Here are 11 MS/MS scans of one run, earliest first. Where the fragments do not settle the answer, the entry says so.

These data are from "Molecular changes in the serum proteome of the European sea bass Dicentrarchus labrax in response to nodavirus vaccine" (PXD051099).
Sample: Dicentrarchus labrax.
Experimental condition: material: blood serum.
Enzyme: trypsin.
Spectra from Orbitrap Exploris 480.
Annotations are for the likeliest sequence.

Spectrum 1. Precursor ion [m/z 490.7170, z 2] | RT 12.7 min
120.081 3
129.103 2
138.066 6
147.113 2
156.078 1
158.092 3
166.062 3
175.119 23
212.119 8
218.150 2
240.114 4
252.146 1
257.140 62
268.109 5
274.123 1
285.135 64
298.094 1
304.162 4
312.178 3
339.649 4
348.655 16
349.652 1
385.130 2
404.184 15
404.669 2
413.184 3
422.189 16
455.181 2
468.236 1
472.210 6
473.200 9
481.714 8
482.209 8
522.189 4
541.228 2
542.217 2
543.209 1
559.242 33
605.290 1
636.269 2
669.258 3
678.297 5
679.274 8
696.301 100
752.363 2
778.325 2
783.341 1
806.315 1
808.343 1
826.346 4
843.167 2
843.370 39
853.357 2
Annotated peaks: 120.081 (immonium F) | 158.092 (y1-NH3) | 175.119 (y1) | 257.140 (a2) | 285.135 (b2) | 312.178 (y2) | 339.649 (y5-H2O^2) | 348.655 (y5^2) | 385.130 (HSC(cam) internal) | 404.184 (b3-H2O) | 413.184 (y6-H2O^2) | 455.181 (y3-NH3) | 472.210 (y3) | 481.714 (p-H2O^2) | 482.209 (p-NH3^2) | 522.189 (HSC(cam)H internal) | 541.228 (y4-H2O) | 542.217 (y4-NH3) | 559.242 (y4) | 669.258 (b5) | 678.297 (y5-H2O) | 679.274 (y5-NH3) | 696.301 (y5) | 778.325 (a6) | 806.315 (b6) | 826.346 (y6-NH3) | 843.370 (y6)
Proposed peptide: HFHSC(cam)HR (prob. 99%)

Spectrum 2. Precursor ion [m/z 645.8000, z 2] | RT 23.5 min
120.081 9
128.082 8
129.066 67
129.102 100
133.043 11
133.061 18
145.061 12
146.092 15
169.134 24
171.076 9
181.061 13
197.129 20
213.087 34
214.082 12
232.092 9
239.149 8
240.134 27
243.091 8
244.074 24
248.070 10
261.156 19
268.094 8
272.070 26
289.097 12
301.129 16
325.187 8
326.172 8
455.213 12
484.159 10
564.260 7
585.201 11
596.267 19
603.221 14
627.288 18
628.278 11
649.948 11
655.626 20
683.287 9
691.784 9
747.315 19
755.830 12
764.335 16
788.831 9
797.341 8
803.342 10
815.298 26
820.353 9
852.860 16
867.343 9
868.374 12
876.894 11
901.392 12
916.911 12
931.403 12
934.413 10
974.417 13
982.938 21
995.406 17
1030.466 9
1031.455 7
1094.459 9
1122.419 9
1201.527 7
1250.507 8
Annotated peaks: 169.134 (a2) | 197.129 (b2) | 596.267 (y10^2) | 803.342 (y7-CH4SO) | 867.343 (y7) | 931.403 (y8-CH4SO) | 995.406 (y8) | 1094.459 (y9)
Proposed peptide: VPVQMM(ox)NNEGR (prob. 50%); or VPVQM(ox)MNNEGR (prob. 40%)
The site of the modification is ambiguous.

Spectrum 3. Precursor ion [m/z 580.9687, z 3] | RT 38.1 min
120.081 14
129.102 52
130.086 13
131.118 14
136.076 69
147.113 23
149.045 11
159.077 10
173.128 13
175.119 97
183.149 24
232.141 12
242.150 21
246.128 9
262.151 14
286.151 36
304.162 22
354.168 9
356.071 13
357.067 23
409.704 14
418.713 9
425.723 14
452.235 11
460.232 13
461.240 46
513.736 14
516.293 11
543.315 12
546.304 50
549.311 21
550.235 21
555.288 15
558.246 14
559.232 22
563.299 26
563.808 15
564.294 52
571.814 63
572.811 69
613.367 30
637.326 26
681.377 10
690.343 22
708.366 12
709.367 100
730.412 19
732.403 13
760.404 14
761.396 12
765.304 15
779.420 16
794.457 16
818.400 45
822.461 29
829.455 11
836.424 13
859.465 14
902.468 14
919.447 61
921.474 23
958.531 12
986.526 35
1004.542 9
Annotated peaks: 120.081 (immonium F) | 129.102 (y1-H2O) | 130.086 (y1-NH3) | 136.076 (immonium Y) | 147.113 (y1) | 409.704 (y8^2) | 460.232 (y9^2) | 546.304 (b4) | 681.377 (a5) | 690.343 (y6) | 709.367 (b5) | 818.400 (y8) | 919.447 (y9)
Proposed peptide: RLFEYITGANEDGKK (prob. 90%)

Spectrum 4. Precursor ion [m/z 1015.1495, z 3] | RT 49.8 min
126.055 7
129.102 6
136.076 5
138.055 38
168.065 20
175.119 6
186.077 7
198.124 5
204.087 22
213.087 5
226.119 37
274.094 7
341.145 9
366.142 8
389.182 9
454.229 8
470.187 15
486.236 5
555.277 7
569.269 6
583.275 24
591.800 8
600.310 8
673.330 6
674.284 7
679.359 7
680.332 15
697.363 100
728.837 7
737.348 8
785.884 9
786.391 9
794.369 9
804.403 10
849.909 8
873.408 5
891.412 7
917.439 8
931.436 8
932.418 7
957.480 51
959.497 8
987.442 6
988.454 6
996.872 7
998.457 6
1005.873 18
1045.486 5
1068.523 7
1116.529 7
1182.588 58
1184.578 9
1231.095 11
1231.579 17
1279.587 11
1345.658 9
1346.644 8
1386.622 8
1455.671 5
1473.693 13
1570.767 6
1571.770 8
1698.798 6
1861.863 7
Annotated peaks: 129.102 (y1-H2O) | 136.076 (immonium Y) | 198.124 (PQ-CO internal) | 213.087 (PD internal) | 226.119 (PQ internal) | 341.145 (PDQ internal) | 389.182 (PQY internal) | 454.229 (b4) | 470.187 (PDQE internal) | 486.236 (y4-NH3) | 555.277 (a5) | 583.275 (b5) | 591.800 (y10^2) | 600.310 (y5) | 673.330 (y11^2) | 680.332 (b6) | 697.363 (y6) | 728.837 (b14-NH3^2) | 737.348 (b14^2) | 785.884 (b15^2) | 786.391 (b15^2 M+1) | 849.909 (b16^2) | 931.436 (b17^2) | 957.480 (y8) | 1045.486 (b9) | 1068.523 (y19^2) | 1182.588 (y10) | 1231.095 (y22^2) | 1345.658 (y11) | 1455.671 (b14-H2O) | 1473.693 (b14) | 1570.767 (y13) | 1571.770 (y13 M+1) | 1698.798 (b16) | 1861.863 (b17)
Proposed peptide: LPDQEPPMHGGVQSPQYPQPYPPNQNK (prob. 99%)

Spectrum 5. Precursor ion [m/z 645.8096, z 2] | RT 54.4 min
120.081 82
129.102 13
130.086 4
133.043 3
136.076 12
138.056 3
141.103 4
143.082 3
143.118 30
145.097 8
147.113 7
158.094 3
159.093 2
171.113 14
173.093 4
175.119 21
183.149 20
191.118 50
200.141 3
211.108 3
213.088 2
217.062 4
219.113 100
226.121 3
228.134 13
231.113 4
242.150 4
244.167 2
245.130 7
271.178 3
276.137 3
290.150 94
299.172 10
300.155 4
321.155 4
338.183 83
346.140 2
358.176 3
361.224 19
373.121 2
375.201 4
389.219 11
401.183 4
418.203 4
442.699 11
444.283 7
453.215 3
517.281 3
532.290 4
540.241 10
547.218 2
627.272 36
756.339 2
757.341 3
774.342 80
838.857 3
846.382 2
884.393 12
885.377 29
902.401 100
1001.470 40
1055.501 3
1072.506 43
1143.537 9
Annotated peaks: 120.081 (immonium F) | 136.076 (immonium Y) | 143.082 (AA internal) | 143.118 (AV-CO internal) | 158.094 (y1-NH3) | 171.113 (AV internal) | 175.119 (y1) | 191.118 (a2) | 200.141 (VQ-CO internal) | 219.113 (b2) | 228.134 (VQ internal) | 242.150 (AAV internal) | 276.137 (QF internal) | 290.150 (b3) | 299.172 (AVQ internal) | 321.155 (y2-NH3) | 338.183 (y2) | 361.224 (a4) | 375.201 (VQF internal) | 389.219 (b4) | 442.699 (y7-H2O^2) | 453.215 (y3) | 517.281 (b5) | 540.241 (y4) | 627.272 (y5) | 756.339 (y6-H2O) | 774.342 (y6) | 884.393 (y7-H2O) | 885.377 (y7-NH3) | 902.401 (y7) | 1001.470 (y8) | 1072.506 (y9) | 1143.537 (y10)
Proposed peptide: FAAVQFSSDYR (prob. 99%)

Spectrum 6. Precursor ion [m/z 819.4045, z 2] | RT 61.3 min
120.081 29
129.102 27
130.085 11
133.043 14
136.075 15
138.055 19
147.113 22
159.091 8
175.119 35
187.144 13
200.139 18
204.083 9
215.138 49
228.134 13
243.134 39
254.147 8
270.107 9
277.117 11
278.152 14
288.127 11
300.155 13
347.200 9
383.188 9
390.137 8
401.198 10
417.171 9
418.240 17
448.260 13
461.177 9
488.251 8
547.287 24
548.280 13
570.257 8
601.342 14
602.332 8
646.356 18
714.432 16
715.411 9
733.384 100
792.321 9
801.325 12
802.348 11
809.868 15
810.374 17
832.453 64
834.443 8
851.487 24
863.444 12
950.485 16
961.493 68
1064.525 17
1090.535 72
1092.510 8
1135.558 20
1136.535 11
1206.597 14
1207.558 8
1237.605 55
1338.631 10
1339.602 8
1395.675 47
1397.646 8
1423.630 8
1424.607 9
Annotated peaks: 120.081 (immonium F) | 175.119 (y1) | 215.138 (a2) | 243.134 (b2) | 277.117 (FE internal) | 300.155 (b3) | 347.200 (y3) | 383.188 (b4-H2O) | 418.240 (y4) | 547.287 (y5) | 646.356 (y6) | 733.384 (y7) | 832.453 (y8) | 961.493 (y9) | 1090.535 (y10) | 1237.605 (y11) | 1395.675 (y13)
Proposed peptide: LEGTFEEVSVEAATR (prob. 99%)
Probable second peptide in the scan: ITGC(cam)AANSGMNIAVMK (2+), giving 147.113 (y1) | 278.152 (y2) | 448.260 (y4) | 863.444 (y8) | 950.485 (y9) | 1064.525 (y10) | 1135.558 (y11) | 1206.597 (y12)

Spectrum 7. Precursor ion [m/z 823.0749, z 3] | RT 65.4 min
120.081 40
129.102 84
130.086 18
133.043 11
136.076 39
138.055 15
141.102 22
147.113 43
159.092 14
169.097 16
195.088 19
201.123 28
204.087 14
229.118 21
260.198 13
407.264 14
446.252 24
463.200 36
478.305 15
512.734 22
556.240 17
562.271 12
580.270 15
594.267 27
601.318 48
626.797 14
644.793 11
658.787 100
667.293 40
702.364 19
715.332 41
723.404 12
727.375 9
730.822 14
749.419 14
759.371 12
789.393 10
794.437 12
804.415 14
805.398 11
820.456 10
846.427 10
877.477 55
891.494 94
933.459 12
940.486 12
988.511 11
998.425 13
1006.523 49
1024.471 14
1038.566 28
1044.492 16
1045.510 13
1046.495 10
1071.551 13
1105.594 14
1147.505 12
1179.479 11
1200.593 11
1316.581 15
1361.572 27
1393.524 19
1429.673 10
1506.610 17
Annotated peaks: 120.081 (immonium F) | 129.102 (y1-H2O) | 130.086 (y1-NH3) | 136.076 (immonium Y) | 147.113 (y1) | 446.252 (y8^2) | 463.200 (b9^2) | 512.734 (b10^2) | 594.267 (b11^2) | 658.787 (b12^2) | 715.332 (b13^2) | 723.404 (y6) | 794.437 (y7) | 891.494 (y8) | 1024.471 (b10) | 1038.566 (y9) | 1316.581 (b12) | 1429.673 (b13)
Proposed peptide: M(ox)GGGPHRTDVYELFPATFQTVK (prob. 90%)

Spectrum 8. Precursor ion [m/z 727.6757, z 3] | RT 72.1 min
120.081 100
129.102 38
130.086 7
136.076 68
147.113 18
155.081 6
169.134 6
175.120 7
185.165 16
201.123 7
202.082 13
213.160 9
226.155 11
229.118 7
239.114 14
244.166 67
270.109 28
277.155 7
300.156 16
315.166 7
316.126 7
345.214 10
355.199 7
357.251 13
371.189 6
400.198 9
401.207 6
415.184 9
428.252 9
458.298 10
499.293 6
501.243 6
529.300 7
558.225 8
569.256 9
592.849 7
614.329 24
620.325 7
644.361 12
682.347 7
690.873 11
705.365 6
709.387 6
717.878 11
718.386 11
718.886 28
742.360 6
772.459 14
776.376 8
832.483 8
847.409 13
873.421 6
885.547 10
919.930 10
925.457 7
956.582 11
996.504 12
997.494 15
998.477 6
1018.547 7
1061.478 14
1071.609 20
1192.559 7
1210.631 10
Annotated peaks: 129.102 (y1-H2O) | 130.086 (y1-NH3) | 136.076 (immonium Y) | 147.113 (y1) | 202.082 (b2) | 316.126 (b3) | 357.251 (y3) | 614.329 (y5) | 1061.478 (y9)
Proposed peptide: SNNLYLVANMGDM(ox)QPC(cam)PLK (prob. 90%)

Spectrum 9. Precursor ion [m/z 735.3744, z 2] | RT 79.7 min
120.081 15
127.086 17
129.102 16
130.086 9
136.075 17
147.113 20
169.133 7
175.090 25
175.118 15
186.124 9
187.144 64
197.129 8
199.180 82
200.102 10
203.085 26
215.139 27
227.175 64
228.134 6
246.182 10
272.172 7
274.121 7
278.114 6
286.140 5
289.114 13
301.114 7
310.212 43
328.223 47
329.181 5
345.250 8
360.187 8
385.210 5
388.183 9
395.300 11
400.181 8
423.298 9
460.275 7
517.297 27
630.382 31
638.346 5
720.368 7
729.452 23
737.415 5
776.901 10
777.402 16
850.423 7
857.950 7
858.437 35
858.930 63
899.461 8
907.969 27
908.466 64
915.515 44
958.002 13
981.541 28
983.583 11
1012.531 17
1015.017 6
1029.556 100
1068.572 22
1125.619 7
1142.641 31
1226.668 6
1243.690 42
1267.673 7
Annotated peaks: 120.081 (immonium F) | 129.102 (y1-H2O) | 130.086 (y1-NH3) | 136.075 (immonium Y) | 147.113 (y1) | 175.090 (a2) | 203.085 (b2) | 274.121 (b3) | 737.415 (y6) | 981.541 (y8) | 1068.572 (y9) | 1267.673 (y11)
Proposed peptide: AMAQSPFNLLSYK (prob. 90%)
Probable second peptide in the scan: LLTINGEVLGDVVK (2+), giving 227.175 (b2) | 246.182 (y2) | 328.223 (b3) | 345.250 (y3) | 460.275 (y4) | 517.297 (y5) | 630.382 (y6) | 729.452 (y7) | 915.515 (y9) | 1029.556 (y10) | 1125.619 (b11) | 1142.641 (y11) | 1243.690 (y12)

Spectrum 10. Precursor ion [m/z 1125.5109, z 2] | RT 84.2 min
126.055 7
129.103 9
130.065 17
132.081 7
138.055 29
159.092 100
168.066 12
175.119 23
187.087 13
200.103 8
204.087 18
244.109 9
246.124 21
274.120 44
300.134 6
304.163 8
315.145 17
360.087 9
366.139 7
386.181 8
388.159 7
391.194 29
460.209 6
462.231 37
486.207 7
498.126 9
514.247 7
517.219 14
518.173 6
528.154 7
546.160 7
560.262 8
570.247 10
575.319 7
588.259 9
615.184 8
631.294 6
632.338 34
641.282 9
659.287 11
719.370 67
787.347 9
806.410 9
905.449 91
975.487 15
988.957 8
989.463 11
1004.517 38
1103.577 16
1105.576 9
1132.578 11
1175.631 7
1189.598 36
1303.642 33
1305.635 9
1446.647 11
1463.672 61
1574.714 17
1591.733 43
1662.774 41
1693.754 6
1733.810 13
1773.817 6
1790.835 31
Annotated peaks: 159.092 (immonium W) | 175.119 (y1) | 200.103 (AQ internal) | 244.109 (WG internal) | 246.124 (a2) | 274.120 (b2) | 300.134 (NGQ internal) | 304.163 (y2) | 315.145 (WGA internal) | 386.181 (WGAA internal) | 391.194 (y3) | 462.231 (y4) | 517.219 (b4) | 560.262 (a5) | 570.247 (b5-H2O) | 575.319 (y5) | 588.259 (b5) | 632.338 (y6) | 641.282 (b6-H2O) | 719.370 (y7) | 787.347 (b7) | 905.449 (y8) | 988.957 (y18^2) | 989.463 (y18^2 M+1) | 1004.517 (y9) | 1132.578 (y10) | 1189.598 (y11) | 1303.642 (y12) | 1446.647 (y13-NH3) | 1463.672 (y13) | 1574.714 (y14-NH3) | 1591.733 (y14) | 1662.774 (y15) | 1733.810 (y16) | 1773.817 (y17-NH3) | 1790.835 (y17)
Proposed peptide: SWWGAAQC(cam)NGQVWSGLASER (prob. 99%)

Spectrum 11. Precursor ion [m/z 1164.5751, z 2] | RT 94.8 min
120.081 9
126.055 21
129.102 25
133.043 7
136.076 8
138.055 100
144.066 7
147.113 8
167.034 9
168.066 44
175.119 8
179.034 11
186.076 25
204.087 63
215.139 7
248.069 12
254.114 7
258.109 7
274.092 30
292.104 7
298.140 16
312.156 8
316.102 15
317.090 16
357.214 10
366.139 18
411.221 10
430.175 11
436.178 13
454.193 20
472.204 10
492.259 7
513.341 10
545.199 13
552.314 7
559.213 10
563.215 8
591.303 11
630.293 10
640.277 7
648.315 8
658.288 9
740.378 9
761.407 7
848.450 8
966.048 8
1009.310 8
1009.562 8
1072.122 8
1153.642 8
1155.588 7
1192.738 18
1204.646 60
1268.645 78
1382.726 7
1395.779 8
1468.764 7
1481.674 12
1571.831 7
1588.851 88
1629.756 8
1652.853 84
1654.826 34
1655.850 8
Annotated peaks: 120.081 (immonium F) | 133.043 (immonium C(cam)) | 175.119 (y1) | 298.140 (b3-H2O) | 492.259 (y4) | 545.199 (b5-H2O) | 563.215 (b5) | 658.288 (b6-H2O) | 740.378 (y6) | 1204.646 (y11-CH4SO) | 1268.645 (y11) | 1468.764 (y13) | 1588.851 (y15-CH4SO) | 1652.853 (y15)
Proposed peptide: EVSC(cam)SIPSSIPNGFITFAVM(ox)R (prob. 90%)